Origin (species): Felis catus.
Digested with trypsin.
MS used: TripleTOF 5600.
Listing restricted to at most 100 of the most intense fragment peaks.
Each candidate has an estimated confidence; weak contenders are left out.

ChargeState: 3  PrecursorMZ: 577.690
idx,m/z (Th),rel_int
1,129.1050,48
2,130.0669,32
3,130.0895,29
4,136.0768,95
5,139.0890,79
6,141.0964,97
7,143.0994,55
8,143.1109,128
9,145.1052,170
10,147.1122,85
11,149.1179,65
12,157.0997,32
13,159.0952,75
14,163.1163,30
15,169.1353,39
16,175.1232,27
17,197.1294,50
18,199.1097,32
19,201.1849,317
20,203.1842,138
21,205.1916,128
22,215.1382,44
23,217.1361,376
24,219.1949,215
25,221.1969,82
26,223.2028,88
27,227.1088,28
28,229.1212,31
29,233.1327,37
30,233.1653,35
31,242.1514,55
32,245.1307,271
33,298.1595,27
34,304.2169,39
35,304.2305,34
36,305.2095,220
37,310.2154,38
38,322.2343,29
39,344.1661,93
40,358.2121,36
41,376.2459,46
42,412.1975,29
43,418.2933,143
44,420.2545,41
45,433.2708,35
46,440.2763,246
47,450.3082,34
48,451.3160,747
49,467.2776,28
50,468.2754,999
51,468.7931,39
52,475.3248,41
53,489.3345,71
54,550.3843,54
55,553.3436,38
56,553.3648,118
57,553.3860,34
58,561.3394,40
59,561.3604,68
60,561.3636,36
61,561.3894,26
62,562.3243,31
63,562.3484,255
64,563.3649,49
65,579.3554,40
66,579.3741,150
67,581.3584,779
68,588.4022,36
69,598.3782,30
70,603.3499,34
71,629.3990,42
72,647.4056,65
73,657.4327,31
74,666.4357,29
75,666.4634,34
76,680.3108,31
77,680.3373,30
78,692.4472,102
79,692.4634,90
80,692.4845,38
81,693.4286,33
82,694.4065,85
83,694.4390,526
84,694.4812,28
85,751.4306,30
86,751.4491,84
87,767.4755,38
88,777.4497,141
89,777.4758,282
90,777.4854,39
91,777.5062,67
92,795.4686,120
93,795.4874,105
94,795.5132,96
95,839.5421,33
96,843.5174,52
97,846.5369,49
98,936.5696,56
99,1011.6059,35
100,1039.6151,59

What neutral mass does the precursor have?
Evaluating 3 × (m/z − 1.00728) gives 1730.048 Da.

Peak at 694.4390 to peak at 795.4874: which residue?
Observed difference: 101.0484. Matching residue: threonine (T). Residue mass: 101.0477.

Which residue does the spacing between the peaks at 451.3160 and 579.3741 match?
The spacing comes out at 128.0581. That corresponds to glutamine (Q), residue mass 128.0586.

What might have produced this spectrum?
1. (itraq8)-YLLTPFLQK(itraq8) - almost certain, 99%

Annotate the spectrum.
b1 468.28, b2 581.36, y1 451.32, b3 694.44, y2-NH3 562.35, a1 440.28, tag ion 305.21, y2 579.37, a2 553.36, b4 795.49, Y immonium 136.08, y3 692.46, b6 1039.62, y5 936.57, internal-LQ 242.15, internal-LT-H2O 197.13, internal-LT 215.14, y5(2+) 468.79, b4-H2O 777.49, internal-PFL 358.21, y2-H2O 561.36

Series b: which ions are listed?
b1, b2, b3, b4 and b6.

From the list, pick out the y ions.
y1, y2, y3 and y5.

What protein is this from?
Proteasome assembly chaperone 2 (PSMG2, A0ABI7WAG2), residues 141 to 149.

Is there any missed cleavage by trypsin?
No missed cleavages.